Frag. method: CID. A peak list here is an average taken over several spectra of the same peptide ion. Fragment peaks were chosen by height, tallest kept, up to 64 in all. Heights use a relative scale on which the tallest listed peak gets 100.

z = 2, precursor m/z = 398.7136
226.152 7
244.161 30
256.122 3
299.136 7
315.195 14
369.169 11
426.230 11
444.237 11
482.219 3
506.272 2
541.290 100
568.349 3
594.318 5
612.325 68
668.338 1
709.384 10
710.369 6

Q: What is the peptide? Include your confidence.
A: SPAPEAPK
Certainty: very strong, 99%

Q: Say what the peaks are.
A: y2-H2O 226.152 | y2 244.161 | b3 256.122 | y3 315.195 | int(APEA) 369.169 | y4-H2O 426.230 | y4 444.237 | b5 482.219 | y5 541.290 | y6-H2O 594.318 | y6 612.325 | y7 709.384

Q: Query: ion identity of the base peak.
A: The signal at m/z 541.290 corresponds to y5, namely the last 5 residues (PEAPK), charge 1+.

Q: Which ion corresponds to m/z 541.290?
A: The identity of the m/z 541.290 peak is y5: the last 5 residues (PEAPK), charge 1+.

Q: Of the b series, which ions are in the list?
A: b3 and b5.

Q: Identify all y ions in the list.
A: y2, y3, y4, y5, y6 and y7.